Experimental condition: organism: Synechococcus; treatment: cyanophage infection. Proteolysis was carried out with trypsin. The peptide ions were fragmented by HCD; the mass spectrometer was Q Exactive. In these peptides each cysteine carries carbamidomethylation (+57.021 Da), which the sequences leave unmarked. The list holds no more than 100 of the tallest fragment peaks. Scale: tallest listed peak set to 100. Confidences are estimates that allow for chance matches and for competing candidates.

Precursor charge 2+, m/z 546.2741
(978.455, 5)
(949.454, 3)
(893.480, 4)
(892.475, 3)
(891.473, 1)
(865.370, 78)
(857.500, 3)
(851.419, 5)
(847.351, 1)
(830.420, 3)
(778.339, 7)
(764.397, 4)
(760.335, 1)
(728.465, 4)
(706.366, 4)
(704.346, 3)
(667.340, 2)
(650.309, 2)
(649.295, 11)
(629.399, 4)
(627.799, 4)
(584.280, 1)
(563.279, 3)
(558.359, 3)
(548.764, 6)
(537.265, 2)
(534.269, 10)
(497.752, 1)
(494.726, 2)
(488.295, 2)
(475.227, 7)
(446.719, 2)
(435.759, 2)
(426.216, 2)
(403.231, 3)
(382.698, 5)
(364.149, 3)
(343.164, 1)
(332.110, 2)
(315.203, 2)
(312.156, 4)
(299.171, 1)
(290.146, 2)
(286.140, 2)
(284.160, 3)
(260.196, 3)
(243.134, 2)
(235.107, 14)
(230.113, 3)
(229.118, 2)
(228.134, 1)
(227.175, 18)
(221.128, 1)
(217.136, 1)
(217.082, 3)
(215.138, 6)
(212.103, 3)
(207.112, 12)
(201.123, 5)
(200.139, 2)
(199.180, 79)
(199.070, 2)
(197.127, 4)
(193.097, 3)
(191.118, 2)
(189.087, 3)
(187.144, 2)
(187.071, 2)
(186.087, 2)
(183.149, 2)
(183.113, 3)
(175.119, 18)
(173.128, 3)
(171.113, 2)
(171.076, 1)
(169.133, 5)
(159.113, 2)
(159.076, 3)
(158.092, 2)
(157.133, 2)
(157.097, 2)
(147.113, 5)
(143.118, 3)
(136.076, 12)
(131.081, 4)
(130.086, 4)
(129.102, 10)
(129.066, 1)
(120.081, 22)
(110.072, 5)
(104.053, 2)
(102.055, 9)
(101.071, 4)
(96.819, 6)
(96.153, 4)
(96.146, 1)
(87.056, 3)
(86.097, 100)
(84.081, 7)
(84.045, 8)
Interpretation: LISEDMLDR (confidence 99%)
Chemical formula: C45H78N12O17S; Matched intensity: 58%; Cleavages seen: 8 of 8; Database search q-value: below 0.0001; Order not fixed by the main ion series: none
Marked peaks: 175.119: y1, 290.146: y2, 403.231: y3, 534.269: y4, 649.295: y5, 778.339: y6, 865.370: y7, 978.455: y8, 227.175: b2, 158.092: y1-NH3, 760.335: y6-H2O, 199.180: a2, 537.265: parent-H2O++, 173.128: internal-IS-CO, 183.113: internal-IS-H2O, 189.087: internal-SE-CO, 199.070: internal-SE-H2O, 201.123: internal-IS, 217.082: internal-SE, 229.118: internal-LD, 332.110: internal-SED, 84.045: immonium E-H2O, 86.097: immonium L/I, 102.055: immonium E, 104.053: immonium M